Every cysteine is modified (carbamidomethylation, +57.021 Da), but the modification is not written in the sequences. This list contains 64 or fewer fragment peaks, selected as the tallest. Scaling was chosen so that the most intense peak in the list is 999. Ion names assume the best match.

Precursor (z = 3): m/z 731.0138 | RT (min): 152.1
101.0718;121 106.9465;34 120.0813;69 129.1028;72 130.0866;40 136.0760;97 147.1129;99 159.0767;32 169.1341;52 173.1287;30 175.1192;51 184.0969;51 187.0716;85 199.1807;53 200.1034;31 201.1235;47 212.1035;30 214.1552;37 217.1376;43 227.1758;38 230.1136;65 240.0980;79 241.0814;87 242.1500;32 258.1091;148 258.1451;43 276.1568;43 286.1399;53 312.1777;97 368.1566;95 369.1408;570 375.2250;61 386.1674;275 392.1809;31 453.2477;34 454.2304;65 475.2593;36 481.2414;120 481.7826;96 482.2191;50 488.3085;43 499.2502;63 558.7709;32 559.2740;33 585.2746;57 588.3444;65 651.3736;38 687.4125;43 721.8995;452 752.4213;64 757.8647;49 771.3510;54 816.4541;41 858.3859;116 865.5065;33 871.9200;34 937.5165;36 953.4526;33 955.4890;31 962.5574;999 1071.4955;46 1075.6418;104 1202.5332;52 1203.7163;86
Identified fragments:
175.1192 y1 +R
312.1777 y2 +H
585.2746 y5 +SAD
771.3510 y6 +W
858.3859 y7 +S
1071.4955 y9 +NV
1202.5332 y10 +M
757.8647 y13^2 +AQI
871.9200 y14^2 +K[Succinyl]
953.4526 y15^2 +Y
187.0716 b2 +GE
286.1399 b3 +V
159.0767 a2
258.1451 a3
101.0718 imm. Q
136.0760 imm. Y
Sequences that fit:
#1 GEVYK[Succinyl]AQIMNVSWSADHR - highly likely, 90%
Formula: C95H143N27O31S | Calculated mass: 2190.0164 Da | Error: +1.4 ppm | Intensity explained: 18% | Bond coverage: 11 of 17 | From protein: Lipoamide acyltransferase component of branched-chain alpha-keto acid dehydrogenase complex, mitochondrial (DBT, P11182) | Protein positions: 436-453 | Order not shown by the fragments: G1-E2, A6-I8, N10-V11, S14-D16

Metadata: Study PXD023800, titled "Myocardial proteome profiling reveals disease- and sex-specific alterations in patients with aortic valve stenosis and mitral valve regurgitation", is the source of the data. The material is from Homo sapiens. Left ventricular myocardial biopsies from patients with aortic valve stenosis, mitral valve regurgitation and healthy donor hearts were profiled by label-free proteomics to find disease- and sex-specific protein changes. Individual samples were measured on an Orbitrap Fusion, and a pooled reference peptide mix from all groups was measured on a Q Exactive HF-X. The protease here was trypsin. These are HCD spectra.